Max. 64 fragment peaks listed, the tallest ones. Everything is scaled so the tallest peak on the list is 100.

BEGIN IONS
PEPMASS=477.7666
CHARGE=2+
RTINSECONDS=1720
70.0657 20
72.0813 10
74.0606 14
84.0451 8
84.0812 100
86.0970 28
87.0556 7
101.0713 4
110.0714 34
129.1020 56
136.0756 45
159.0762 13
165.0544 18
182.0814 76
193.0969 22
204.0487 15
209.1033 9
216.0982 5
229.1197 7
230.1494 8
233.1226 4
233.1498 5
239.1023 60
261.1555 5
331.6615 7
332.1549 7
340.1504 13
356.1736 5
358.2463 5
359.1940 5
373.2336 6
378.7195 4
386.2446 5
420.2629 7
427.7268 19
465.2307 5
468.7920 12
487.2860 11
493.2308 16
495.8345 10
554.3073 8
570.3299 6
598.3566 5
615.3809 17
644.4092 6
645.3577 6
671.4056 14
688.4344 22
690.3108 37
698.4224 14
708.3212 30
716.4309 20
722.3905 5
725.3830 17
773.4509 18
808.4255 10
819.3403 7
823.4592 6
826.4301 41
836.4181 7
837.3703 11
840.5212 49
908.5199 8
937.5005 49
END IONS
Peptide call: KTKSGLTGY, probability 99%
Mass error: +0.5 ppm; Matched intensity: 47%; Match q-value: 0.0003; Protein match: Signal recognition particle subunit SRP68 (SRP68, Q9UHB9)
Fragment annotation:
ion	m/z
y1	182.0814
y2	239.1023
y3	340.1504
y7	725.3830
y8	826.4301
b2	230.1494
b3	358.2463
b6	615.3809
b7	716.4309
b8	773.4509
y8-H2O	808.4255
b6-NH3	598.3566
b7-H2O	698.4224
b8-NH3²⁺	378.7195
a7	688.4344
internal-SGLT	359.1940
imm. T	74.0606
imm. K-NH3	84.0812
imm. L/I	86.0970
imm. Y	136.0756

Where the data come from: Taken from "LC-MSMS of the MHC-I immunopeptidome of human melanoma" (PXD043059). Origin (species): Homo sapiens. Sample conditions: extract: MHC class I immunoprecipitated peptides. The peptides were measured without protease digestion. Run on orbitrap.